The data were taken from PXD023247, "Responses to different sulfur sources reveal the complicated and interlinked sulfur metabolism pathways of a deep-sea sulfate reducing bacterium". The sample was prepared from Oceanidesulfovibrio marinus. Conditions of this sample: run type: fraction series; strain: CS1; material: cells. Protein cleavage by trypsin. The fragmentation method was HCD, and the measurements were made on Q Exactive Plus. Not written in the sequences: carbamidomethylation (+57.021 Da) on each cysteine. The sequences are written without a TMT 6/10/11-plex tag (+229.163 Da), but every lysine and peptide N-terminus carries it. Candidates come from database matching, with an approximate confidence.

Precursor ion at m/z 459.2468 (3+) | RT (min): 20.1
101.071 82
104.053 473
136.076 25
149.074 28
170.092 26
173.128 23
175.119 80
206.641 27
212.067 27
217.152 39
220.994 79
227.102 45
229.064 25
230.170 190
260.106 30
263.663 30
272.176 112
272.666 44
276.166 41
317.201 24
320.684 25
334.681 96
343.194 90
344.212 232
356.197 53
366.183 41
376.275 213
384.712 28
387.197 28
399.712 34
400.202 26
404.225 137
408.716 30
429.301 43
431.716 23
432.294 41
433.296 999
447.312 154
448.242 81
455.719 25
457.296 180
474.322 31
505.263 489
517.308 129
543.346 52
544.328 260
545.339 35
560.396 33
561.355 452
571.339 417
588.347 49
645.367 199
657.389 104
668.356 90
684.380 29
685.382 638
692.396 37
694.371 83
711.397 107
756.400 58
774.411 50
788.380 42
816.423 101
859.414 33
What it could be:
#1 SMGPEGAIQTR	high
Molecular formula: C54[13C]4H99N16[15N]O19S | Mass error: +4.2 ppm | Intensity explained: 30% | Bonds covered: 10 of 10 | Residues whose order the peaks leave open: none
Labelled peaks: 101.071: Q immonium | 104.053: M immonium | 175.119: y1 | 230.170: intact tag | 276.166: y2 | 317.201: b1 | 343.194: int. IQT | 387.197: y3-NH3 | 404.225: y3 | 448.242: b2 | 505.263: b3 | 517.308: y4 | 588.347: y5 | 645.367: y6 | 756.400: y7-H2O | 774.411: y7 | 788.380: b6 | 859.414: b7
Looks chimeric with: NLNNMQGK/3 at m/z 459.60, with 376.275: y1 | 433.296: y2 | 457.296: b2 | 561.355: y3 | 571.339: b3 | 685.382: b4 | 692.396: y4 | 816.423: b5